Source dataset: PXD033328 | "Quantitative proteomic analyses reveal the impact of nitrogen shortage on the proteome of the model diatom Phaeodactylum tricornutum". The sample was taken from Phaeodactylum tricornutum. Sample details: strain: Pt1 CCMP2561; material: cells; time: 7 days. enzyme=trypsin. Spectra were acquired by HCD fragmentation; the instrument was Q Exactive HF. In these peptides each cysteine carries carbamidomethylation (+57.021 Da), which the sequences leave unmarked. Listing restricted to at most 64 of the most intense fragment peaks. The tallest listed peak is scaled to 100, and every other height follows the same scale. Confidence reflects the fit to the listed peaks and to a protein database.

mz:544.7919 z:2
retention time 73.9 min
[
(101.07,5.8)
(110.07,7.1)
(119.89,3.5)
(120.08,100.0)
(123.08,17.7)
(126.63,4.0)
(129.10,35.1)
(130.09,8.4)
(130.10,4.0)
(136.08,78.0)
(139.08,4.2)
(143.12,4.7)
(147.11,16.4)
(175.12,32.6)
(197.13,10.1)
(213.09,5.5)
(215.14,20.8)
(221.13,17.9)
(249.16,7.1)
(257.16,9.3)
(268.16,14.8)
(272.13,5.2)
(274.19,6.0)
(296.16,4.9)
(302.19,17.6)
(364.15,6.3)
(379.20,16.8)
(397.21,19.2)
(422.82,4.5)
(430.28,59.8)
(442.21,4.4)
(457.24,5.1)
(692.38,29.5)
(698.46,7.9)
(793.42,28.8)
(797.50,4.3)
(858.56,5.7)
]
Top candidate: [-17.0265]-QAITFDGVVR
Assignment confidence: 99%
Also possible: none in contention
PTMs: cyclisation to pyroglutamate on the N-terminus; Chemical formula: C49H77N13O15; Precursor mass error: +2.8 ppm; Share of listed intensity explained: 58%; Bonds covered: 5 of 9; Taxon: Phaeodactylum tricornutum; Order taken from the database: Q1-I3, F5-D6, G7-V8
Ion assignments: F immonium (120.08); y4 (430.28); y1 (175.12); y6 (692.38); y7 (793.42); int. IT (215.14); b4 (397.21); b4-H2O (379.20); a3 (268.16); int. IT-H2O (197.13); y2-NH3 (257.16); int. TFD (364.15); y2 (274.19); Q immonium (101.07); int. DGV (272.13); b3 (296.16)